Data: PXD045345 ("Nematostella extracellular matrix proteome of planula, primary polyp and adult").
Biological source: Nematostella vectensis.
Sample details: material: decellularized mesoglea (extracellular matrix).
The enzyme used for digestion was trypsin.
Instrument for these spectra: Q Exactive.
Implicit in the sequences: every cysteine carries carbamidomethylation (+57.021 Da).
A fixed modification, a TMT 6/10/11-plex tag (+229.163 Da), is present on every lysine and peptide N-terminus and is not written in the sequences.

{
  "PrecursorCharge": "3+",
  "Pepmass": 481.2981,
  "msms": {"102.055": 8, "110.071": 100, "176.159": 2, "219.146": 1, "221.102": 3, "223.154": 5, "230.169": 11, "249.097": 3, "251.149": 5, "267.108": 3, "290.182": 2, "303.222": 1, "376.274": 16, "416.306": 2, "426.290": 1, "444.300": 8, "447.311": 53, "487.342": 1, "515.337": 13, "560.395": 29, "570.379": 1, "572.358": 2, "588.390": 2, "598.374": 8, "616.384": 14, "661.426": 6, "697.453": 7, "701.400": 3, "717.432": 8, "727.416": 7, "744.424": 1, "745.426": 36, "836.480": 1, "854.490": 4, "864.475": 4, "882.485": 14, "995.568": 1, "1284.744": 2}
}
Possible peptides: {"TIATEHLAK": 0.99}
Modifications: only the fixed ones
Theoretical neutral mass: 1440.8706 Da
Error: +1.3 ppm
Intensity explained: 94%
Bonds covered: 7 of 8
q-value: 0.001
Protein match: 14-3-3 domain-containing protein (NEMVEDRAFT_v1g104509, A7S4S2)
Protein's organism: Nematostella vectensis
Neutral mass: 1440.872 Da
Order taken from the database: T1-I2
Interpreted peaks: 110.071 = imm(H); 447.311 = y2; 745.426 = b5; 560.395 = y3; 376.274 = y1; 882.485 = b6; 616.384 = b4; 515.337 = b3; 230.169 = tag ion; 598.374 = b4-H2O; 444.300 = b2; 102.055 = imm(E); 717.432 = a5; 727.416 = b5-H2O; 697.453 = y4; 223.154 = HL-CO internal; 251.149 = HL internal; 854.490 = a6; 864.475 = b6-H2O; 267.108 = EH internal; 249.097 = EH-H2O internal; 416.306 = a2; 588.390 = a4; 426.290 = b2-H2O; 995.568 = b7; 487.342 = a3; 303.222 = a1